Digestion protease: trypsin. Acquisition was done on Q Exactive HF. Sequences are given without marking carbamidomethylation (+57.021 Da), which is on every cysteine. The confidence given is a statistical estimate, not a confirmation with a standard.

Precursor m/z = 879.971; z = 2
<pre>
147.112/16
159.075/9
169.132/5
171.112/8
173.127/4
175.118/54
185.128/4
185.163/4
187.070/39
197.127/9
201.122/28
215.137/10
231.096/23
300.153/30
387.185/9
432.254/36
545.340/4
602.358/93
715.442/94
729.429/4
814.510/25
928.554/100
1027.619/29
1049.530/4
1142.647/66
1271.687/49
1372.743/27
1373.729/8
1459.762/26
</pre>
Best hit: GELSTEDVNVLGLSAVR (very likely, 90%)
Theoretical neutral mass: 1757.9159 Da | Matched intensity: 92% | Bonds covered: 13 of 16 | Observed mass: 1757.927 Da | Order not shown by the fragments: G1-E2, S14-V16
Identified fragments: 159.075 is a2; 171.112 is internal LG; 173.127 is internal LS-CO; 175.118 is y1; 187.070 is b2; 201.122 is internal LS; 231.096 is internal TE; 300.153 is b3; 387.185 is b4; 432.254 is y4; 545.340 is y5; 602.358 is y6; 715.442 is y7; 814.510 is y8; 928.554 is y9; 1027.619 is y10; 1142.647 is y11; 1271.687 is y12; 1372.743 is y13; 1459.762 is y14